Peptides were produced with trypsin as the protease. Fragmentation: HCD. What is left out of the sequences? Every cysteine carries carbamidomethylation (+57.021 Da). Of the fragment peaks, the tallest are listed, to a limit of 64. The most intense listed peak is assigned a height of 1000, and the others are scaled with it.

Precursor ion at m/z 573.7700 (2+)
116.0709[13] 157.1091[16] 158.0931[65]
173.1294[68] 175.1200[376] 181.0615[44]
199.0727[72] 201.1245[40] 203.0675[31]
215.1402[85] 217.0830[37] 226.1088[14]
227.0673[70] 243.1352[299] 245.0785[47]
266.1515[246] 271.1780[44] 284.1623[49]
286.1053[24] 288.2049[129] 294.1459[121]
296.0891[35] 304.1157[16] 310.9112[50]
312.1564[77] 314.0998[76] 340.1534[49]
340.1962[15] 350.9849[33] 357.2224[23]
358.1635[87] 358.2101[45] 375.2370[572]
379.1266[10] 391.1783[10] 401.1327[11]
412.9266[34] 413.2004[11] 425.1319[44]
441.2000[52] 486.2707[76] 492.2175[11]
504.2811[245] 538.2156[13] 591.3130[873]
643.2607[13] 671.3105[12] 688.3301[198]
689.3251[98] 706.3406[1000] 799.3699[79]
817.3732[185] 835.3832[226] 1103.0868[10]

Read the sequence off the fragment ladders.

The precursor has m/z 573.7700 and charge 2+, which gives a neutral mass of 1145.525 Da.

Start at 19.018 (water plus a proton) and follow the y series from the C-terminus:
y1 175.1200: +156.1022 = R
y2 288.2049: +113.0849 = L/I
y3 375.2370: +87.0321 = S
y4 504.2811: +129.0441 = E
y5 591.3130: +87.0319 = S
y6 706.3406: +115.0276 = D
y7 835.3832: +129.0426 = E
What remains between the final y ion and the whole peptide (MH+)? 311.15 = a gap (residues unknown)

Series: b; read from: N-terminus; start: a proton (1.007):
b 199.0727: +198.0654 = a gap (residues unknown)
b 312.1564: +113.0837 = L/I
b 441.2000: +129.0436 = E
b 643.2607: +202.0607 = possibly A + M, or D + S (order not shown)

Result: (198.0654 Da)LEDSESLR, incomplete where a mass is shown. L is written for L/I.

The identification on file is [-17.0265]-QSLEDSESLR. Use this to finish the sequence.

[-17.0265]-QS weighs 198.064, for the gap of 198.0654.
The peptide's calculated mass is 1145.520 Da.

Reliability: near certain, 99%
Assignments:
157.1091,y1-H2O
158.0931,y1-NH3
173.1294,int(SL-CO)
175.1200,y1
181.0615,b2-H2O
199.0727,b2
201.1245,int(SL)
203.0675,int(DS)
215.1402,int(LE-CO)
217.0830,int(SE)
227.0673,int(ED-H2O)
243.1352,int(LE)
245.0785,int(ED)
271.1780,y2-NH3
284.1623,a3
286.1053,int(SES-H2O)
288.2049,y2
294.1459,b3-H2O
304.1157,int(SES)
312.1564,b3
340.1534,int(LED-H2O)
357.2224,y3-H2O
358.1635,int(LED)
358.2101,y3-NH3
375.2370,y3
441.2000,b4
486.2707,y4-H2O
504.2811,y4
538.2156,b5-H2O
591.3130,y5
643.2607,b6
688.3301,y6-H2O
706.3406,y6
817.3732,y7-H2O
835.3832,y7